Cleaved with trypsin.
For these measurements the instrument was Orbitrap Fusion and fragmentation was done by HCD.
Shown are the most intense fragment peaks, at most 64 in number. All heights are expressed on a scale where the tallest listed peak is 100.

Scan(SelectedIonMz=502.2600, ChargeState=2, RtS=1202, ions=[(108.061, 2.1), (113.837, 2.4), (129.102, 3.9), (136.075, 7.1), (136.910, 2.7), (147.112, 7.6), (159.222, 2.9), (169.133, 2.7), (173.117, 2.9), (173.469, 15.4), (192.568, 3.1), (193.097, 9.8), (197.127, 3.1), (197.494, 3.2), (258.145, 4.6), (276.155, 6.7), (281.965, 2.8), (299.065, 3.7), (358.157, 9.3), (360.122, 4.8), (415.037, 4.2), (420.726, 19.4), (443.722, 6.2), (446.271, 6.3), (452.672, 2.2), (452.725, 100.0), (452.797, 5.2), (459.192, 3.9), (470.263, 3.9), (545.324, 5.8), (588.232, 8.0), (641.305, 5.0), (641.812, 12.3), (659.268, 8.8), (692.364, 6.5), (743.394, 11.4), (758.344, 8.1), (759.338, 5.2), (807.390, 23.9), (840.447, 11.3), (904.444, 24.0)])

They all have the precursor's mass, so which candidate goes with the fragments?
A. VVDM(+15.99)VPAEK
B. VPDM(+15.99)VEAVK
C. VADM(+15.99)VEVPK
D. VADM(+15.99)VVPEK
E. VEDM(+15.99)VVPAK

B
Matches (b and y ions) = 4 for A, 9 for B, 3 for C, 4 for D and 3 for E.

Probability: 99%
Peak assignments:
ion	m/z
y1	147.11
y5	545.32
y6	692.36
y7	807.39
y8	904.44
y8^2+	452.73
b2	197.13
b4	459.19
b7	758.34
y1-18	129.10
y7-64	743.39
y8-64	840.45
y8-64^2+	420.73
y8-18^2+	443.72
a2	169.13
parent-64^2+	470.26
int(PDM(+15.99))	360.12
int(PDM(+15.99)VE)	588.23
int(PDM(+15.99)VEA)	659.27